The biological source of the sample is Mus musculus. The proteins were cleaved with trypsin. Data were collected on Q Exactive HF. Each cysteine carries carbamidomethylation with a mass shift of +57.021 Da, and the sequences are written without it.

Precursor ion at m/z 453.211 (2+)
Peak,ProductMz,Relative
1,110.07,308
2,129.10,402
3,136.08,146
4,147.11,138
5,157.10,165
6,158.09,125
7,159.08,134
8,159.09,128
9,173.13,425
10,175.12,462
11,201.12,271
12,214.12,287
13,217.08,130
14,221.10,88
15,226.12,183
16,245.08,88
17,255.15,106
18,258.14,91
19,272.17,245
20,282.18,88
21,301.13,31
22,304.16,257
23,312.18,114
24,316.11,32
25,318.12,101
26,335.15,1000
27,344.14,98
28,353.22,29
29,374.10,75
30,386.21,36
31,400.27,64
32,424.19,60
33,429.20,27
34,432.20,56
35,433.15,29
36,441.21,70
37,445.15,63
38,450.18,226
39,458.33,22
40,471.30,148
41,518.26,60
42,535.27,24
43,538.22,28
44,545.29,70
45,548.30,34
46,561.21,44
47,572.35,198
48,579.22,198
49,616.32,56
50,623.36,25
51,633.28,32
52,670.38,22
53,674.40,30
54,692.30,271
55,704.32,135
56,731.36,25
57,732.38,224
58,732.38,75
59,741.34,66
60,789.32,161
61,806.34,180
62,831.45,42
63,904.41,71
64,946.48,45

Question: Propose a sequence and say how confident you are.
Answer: VNLEDCR
Estimated confidence: 99%

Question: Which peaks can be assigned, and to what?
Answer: 175.12 = y1, 335.15 = y2, 450.18 = y3, 579.22 = y4, 692.30 = y5, 806.34 = y6, 214.12 = b2, 158.09 = y1-NH3, 318.12 = y2-NH3, 433.15 = y3-NH3, 561.21 = y4-H2O, 789.32 = y6-NH3

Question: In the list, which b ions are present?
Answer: b2.

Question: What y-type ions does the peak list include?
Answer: y1, y2, y3, y4, y5 and y6.